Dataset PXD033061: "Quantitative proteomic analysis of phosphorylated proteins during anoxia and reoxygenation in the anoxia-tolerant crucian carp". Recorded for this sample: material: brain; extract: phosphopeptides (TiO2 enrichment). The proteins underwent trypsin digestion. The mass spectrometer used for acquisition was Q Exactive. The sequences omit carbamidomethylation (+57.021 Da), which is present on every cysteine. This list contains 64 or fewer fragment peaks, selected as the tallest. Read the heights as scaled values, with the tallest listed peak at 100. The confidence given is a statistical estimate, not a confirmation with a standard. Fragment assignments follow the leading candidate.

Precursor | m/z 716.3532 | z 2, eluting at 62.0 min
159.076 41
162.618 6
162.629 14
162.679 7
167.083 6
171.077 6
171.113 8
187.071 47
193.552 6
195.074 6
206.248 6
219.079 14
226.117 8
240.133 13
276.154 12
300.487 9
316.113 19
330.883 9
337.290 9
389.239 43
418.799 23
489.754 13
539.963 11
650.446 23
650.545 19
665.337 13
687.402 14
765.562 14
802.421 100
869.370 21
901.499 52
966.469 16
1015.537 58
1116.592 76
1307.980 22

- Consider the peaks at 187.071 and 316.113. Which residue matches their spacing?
  Spacing 129.042 -> glutamate (E), residue mass 129.043.

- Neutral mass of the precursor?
  Taking the proton mass 1.00728 off the m/z and then multiplying by 2 gives 1430.692 Da.

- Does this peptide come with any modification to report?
  No modification to report.

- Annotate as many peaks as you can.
  276.15 = y2 +EK; 389.24 = y3 +I; 687.40 = y6 +NAL; 802.42 = y7 +D; 901.50 = y8 +V; 1015.54 = y9 +N; 1116.59 = y10 +T; 187.07 = b2 +DA; 316.11 = b3 +E; 159.08 = a2

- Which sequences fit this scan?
  DAETNVDNALIEK, 0.99

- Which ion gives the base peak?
  The peak at m/z 802.421 is y7: the last 7 residues (DNALIEK), charge 1+.

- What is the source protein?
  Monocarboxylate transporter 1 (LOC113107767, A0A6P6PZL4, Carassius auratus), residues 441 to 453 (not unique: other genes encoding it, 1).

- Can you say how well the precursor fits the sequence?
  The calculated m/z equals 716.3517; accordingly, the error equals +2.1 ppm.

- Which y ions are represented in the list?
  y2, y3, y6, y7, y8, y9 and y10.